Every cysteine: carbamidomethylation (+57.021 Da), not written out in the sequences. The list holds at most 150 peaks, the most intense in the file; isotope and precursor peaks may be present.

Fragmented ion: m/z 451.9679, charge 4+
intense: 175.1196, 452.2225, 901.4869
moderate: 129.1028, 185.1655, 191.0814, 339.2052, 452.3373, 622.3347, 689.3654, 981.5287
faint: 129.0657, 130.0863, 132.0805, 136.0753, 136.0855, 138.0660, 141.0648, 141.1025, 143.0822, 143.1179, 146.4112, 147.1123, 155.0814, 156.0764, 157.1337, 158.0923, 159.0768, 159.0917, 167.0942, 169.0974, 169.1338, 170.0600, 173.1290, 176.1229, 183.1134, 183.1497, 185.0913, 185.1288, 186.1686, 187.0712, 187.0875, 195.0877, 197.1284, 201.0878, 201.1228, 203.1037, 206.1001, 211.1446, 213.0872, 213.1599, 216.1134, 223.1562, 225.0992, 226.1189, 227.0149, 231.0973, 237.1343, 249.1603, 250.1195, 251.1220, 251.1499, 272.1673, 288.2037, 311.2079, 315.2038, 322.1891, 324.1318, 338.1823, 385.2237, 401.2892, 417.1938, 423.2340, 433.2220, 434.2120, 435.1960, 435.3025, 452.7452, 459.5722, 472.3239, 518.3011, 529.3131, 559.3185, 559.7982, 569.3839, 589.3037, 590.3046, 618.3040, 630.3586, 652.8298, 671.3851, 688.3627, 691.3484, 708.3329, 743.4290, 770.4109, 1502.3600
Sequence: GWADAADHPDLNNRPR (0.90)
Theoretical neutral mass: 1803.8401 Da
Mass error: +1.3 ppm
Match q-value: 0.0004
From protein: Release factor glutamine methyltransferase (prmC2, A0ABY3YY74)
Measured neutral mass: 1803.842 Da
Order not shown by the fragments: G1-A5, A6-D7, P9-D10, L11-P15
Explained peaks:
- 158.0923: y1-17
- 159.0917: imm(W)
- 175.1196: y1
- 176.1229: y1 isotope
- 216.1134: a2
- 385.2237: y6^2+
- 559.7982: y9^2+
- 652.8298: y11^2+
- 981.5287: y8

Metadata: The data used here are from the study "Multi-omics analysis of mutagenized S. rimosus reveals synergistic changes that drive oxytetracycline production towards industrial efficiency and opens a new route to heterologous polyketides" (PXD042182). The sample comes from Streptomyces rimosus subsp. rimosus. Protease: trypsin. Instrument = Q Exactive HF. Multiply charged fragments may be listed at their singly charged m/z, since the data were charge-deconvoluted.